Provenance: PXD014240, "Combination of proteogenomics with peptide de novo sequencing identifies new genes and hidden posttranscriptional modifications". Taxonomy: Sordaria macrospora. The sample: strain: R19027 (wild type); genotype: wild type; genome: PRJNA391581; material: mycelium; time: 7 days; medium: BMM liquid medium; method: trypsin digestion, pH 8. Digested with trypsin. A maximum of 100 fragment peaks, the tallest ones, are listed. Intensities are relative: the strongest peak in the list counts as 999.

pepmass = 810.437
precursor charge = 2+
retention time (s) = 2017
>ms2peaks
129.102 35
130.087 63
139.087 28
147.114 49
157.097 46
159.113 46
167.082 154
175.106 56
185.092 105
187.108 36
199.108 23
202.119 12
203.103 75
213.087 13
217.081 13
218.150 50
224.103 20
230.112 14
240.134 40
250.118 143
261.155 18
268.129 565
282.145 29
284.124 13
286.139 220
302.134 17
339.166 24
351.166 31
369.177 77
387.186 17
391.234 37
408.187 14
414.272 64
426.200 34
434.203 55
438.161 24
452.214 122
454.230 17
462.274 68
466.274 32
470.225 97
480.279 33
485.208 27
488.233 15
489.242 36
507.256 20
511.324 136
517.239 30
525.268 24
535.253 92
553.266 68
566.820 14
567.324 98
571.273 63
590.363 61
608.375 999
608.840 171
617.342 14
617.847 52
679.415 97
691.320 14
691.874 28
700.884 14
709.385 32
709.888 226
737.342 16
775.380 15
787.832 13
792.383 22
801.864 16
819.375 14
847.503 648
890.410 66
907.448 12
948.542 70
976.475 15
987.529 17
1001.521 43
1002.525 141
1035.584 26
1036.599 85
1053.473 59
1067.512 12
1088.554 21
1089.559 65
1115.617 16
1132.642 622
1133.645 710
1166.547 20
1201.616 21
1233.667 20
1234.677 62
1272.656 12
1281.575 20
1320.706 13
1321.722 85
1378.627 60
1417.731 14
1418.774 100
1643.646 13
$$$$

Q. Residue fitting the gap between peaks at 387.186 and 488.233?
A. Peak-to-peak difference 101.047; matches threonine (T), residue mass 101.048.

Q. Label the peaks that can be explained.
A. 147.11: y1+; 218.15: y2+; 414.27: y4+; 511.32: y5+; 608.38: y6+; 679.42: y7+; 847.50: y9+; 948.54: y10+; 1035.58: y11+; 1132.64: y12+; 566.82: y12++; 1233.67: y13+; 617.34: y13++; 1320.71: y14+; 709.39: y15++; 203.10: b2+; 387.19: b4+; 488.23: b5+; 129.10: y1-H2O+; 130.09: y1-NH3+; 466.27: y10-NH3++; 1115.62: y12-NH3+; 608.84: y13-NH3++; 700.88: y15-NH3++; 185.09: b2-H2O+; 282.15: b3-H2O+; 369.18: b4-H2O+; 470.23: b5-H2O+; 175.11: a2+; 199.11: TP internal; 240.13: PAA internal; 268.13: TPS-H2O internal; 286.14: TPS internal; 391.23: PPPV internal; 454.23: PSTPA internal; 462.27: PPPVA internal; 525.27: PSTPAA internal; 571.27: PSTPST internal; 1133.65: y12+ M+1

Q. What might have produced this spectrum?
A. TTPSTPSTPAAPPPVAK - high, 99%
Likely co-fragmented peptide: QNPDLYAQNC[Carbamidomethyl]IER [z=2] - 691.32: y5+; 819.38: y6+; 890.41: y7+; 1053.47: y8+